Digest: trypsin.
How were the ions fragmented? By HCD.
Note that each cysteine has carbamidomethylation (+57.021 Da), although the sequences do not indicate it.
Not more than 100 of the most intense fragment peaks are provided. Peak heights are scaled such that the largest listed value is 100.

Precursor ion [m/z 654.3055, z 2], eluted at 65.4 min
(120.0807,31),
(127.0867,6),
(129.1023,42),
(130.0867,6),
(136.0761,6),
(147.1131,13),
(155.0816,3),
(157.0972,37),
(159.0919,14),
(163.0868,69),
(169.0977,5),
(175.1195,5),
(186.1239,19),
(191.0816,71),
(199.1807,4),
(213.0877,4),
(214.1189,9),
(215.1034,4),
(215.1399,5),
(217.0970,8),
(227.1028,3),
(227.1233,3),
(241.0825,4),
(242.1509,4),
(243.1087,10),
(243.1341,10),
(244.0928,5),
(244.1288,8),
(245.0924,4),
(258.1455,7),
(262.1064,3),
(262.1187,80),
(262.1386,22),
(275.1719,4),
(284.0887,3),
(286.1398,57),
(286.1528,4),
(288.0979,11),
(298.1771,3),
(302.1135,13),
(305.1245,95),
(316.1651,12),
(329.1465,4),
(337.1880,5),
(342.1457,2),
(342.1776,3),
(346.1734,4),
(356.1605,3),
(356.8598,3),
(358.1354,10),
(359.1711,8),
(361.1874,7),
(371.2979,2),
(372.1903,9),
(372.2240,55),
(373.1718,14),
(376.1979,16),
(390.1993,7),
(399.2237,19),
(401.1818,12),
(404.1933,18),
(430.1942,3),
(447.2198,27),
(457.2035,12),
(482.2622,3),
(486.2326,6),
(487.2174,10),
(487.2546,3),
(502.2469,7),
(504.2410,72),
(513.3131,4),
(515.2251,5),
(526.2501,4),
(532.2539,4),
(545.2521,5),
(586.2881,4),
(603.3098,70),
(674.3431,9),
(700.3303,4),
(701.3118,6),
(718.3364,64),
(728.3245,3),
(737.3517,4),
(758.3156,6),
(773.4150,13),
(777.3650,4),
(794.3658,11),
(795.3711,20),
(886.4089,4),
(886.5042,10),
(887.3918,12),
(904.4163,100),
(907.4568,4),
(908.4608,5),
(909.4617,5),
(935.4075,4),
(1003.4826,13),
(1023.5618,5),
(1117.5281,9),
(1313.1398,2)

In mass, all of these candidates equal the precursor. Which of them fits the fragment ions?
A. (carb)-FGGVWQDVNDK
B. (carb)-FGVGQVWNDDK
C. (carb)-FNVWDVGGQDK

Answer: C ((carb)-FNVWDVGGQDK). Matched b and y ions per candidate: 10 for A, 7 for B and 14 for C.

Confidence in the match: confident, 99%
Assigned peaks: 120.0807 is imm. F, 129.1023 is y1-H2O, 130.0867 is y1-NH3, 147.1131 is y1, 157.0972 is int. VG, 159.0919 is imm. W, 163.0868 is a1, 186.1239 is int. NV-CO, 191.0816 is b1, 214.1189 is int. NV, 215.1034 is int. DV, 243.1087 is int. GGQ, 244.0928 is int. QD, 244.1288 is y2-H2O, 262.1386 is y2, 286.1528 is int. VW, 288.0979 is b2-NH3, 302.1135 is int. WD, 305.1245 is b2, 329.1465 is int. DVGG, 342.1776 is int. VGGQ, 358.1354 is int. GGQD, 372.1903 is y3-H2O, 373.1718 is y3-NH3, 376.1979 is a3, 390.1993 is y3, 401.1818 is int. VWD, 404.1933 is b3, 430.1942 is y4-NH3, 447.2198 is y4, 486.2326 is y5-H2O, 487.2174 is y5-NH3, 502.2469 is y9++, 504.2410 is y5, 515.2251 is int. NVWD, 586.2881 is y6-NH3, 603.3098 is y6, 700.3303 is y7-H2O, 701.3118 is y7-NH3, 718.3364 is y7, 886.4089 is y8-H2O, 887.3918 is y8-NH3, 904.4163 is y8, 1003.4826 is y9, 1117.5281 is y10